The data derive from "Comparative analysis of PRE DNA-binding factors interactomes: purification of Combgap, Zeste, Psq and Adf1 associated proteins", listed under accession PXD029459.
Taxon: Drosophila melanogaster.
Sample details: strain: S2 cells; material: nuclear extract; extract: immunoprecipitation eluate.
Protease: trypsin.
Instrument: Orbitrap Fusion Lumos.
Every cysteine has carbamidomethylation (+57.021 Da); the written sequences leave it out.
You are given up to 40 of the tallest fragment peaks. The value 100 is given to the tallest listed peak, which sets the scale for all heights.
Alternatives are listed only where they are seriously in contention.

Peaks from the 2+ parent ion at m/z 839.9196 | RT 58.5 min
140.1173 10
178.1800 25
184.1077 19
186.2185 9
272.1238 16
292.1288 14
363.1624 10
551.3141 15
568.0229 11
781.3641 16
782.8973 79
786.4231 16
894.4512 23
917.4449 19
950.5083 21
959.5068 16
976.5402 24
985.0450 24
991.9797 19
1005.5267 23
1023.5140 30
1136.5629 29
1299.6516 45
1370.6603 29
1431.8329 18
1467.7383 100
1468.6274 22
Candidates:
* NPPAYLELDDLYQK | secure
Mods: none
Theoretical neutral mass: 1677.8250 Da
Observed mass: 1677.825 Da
Stretches of unproven order: L11-K14
Peaks accounted for:
551.3141 → y4
781.3641 → y6 +DD
894.4512 → y7 +L
1023.5140 → y8 +E
1136.5629 → y9 +L
1299.6516 → y10 +Y
1370.6603 → y11 +A
1467.7383 → y12 +P
782.8973 → y13++ +P
292.1288 → b3-NH3
363.1624 → b4-NH3
184.1077 → a2